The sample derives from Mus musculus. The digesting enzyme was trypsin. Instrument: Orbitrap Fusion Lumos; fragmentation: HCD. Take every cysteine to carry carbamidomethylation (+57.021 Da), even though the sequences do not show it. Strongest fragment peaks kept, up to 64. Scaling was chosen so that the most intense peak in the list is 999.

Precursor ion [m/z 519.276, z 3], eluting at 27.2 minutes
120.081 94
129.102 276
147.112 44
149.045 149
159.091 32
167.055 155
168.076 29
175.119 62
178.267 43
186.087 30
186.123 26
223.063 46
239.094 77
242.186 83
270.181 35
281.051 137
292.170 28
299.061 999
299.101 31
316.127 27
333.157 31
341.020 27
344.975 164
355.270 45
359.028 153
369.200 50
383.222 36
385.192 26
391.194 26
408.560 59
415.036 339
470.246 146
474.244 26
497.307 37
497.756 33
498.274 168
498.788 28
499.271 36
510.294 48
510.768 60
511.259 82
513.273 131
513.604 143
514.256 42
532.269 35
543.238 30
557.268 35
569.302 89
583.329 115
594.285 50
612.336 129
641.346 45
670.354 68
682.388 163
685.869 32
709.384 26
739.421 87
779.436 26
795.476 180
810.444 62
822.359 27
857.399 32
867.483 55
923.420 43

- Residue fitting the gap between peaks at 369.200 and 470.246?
  The gap equals 101.046 and corresponds to threonine (T), which has a residue mass of 101.048.

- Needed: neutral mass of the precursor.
  The expression (m/z − 1.00728) × 3 evaluates to 1554.806 Da.

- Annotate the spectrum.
  120.081 is imm(F); 168.076 is b2-H2O; 175.119 is y1; 186.087 is b2; 270.181 is internal GVL; 292.170 is y5^2; 316.127 is b3-NH3; 333.157 is b3; 369.200 is y3; 408.560 is y11^3; 470.246 is y4; 513.273 is precursor-H2O^3; 513.604 is precursor-NH3^3; 543.238 is b5-H2O; 583.329 is y5; 612.336 is y11^2; 641.346 is internal PMKQGV; 685.869 is y12^2; 739.421 is y7; 857.399 is b8-NH3; 867.483 is y8

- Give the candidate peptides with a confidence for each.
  {"QGFPMKQGVLTHGR": 0.99}